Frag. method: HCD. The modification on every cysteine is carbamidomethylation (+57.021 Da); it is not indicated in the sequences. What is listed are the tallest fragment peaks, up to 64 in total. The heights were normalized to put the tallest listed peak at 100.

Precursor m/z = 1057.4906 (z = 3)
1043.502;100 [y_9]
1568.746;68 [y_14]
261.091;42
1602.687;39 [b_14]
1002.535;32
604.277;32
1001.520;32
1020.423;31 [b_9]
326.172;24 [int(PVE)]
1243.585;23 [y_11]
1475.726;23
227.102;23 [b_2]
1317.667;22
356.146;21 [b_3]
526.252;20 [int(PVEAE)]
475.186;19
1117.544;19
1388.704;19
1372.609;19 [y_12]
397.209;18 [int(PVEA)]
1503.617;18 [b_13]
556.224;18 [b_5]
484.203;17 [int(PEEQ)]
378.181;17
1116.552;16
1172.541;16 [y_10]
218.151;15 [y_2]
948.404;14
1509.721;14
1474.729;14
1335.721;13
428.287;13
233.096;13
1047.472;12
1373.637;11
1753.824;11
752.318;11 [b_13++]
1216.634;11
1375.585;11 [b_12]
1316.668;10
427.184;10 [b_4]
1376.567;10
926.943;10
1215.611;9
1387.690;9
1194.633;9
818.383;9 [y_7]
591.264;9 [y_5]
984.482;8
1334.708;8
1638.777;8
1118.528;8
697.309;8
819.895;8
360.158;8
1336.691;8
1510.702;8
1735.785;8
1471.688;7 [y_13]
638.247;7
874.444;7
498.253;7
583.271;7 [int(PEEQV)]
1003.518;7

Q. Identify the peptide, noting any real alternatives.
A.
- PEEAEPHTEPEEQVPVEAEPQNIEDEAK (prob. 90%)

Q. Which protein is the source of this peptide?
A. Aspartyl/asparaginyl beta-hydroxylase (ASPH, Q12797), residues 121 to 148.

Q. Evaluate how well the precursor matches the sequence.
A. Calculated m/z 1057.4810 implies an error of +9.1 ppm.

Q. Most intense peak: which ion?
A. m/z 1043.502 = y_9; the last 9 residues (PQNIEDEAK), charge 1+.